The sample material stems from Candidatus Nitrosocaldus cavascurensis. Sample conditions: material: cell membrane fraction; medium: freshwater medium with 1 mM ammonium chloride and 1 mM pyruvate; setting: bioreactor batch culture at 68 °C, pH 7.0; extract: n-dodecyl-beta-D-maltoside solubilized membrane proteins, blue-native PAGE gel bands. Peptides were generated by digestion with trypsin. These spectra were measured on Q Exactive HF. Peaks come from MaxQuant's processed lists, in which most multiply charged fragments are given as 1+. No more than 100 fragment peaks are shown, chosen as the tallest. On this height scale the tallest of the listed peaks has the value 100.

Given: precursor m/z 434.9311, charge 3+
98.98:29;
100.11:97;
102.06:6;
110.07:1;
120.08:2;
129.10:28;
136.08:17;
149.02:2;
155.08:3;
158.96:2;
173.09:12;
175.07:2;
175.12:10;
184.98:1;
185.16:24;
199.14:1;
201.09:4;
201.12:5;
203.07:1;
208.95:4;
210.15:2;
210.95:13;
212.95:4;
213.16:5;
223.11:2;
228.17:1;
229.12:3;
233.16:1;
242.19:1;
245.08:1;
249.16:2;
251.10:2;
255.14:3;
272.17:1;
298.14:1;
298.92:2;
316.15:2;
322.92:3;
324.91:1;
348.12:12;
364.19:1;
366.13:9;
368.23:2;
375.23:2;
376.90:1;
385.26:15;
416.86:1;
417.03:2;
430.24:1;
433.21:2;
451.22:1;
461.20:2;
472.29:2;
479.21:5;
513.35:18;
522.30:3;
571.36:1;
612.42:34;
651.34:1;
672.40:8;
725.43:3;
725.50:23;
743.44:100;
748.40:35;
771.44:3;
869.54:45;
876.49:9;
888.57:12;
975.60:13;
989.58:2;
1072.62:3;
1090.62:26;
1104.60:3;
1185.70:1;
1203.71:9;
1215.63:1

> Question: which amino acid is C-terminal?
The residue is arginine (R).

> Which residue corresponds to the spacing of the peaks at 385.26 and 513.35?
The match is lysine (K): gap 128.09, residue mass 128.09.

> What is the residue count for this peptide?
It has 11 residues.

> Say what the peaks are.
{"y5+": 612.42, "y9+": 1090.62, "a2+": 185.16, "y6+": 725.50, "y4+": 513.35, "imm(Y)": 136.08, "y3+": 385.26, "y8+": 975.60, "internal DSY-H2O": 348.12, "y7+": 888.57, "y1+": 175.12, "internal DSY": 366.13, "y10+": 1203.71, "internal IDSY": 479.21, "b2+": 213.16, "y9-H2O+": 1072.62, "y3-NH3+": 368.23, "internal IDS": 316.15, "y10-H2O+": 1185.70, "internal SYI": 364.19, "internal IDS-H2O": 298.14}

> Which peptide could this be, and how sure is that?
1. VIDSYIVKPLR	98%

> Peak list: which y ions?
y1, y3, y4, y5, y6, y7, y8, y9 and y10.

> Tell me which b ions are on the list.
b2.

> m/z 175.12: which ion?
The annotation at m/z 175.12 is y1+, which stands for the last residue (R), charge 1+.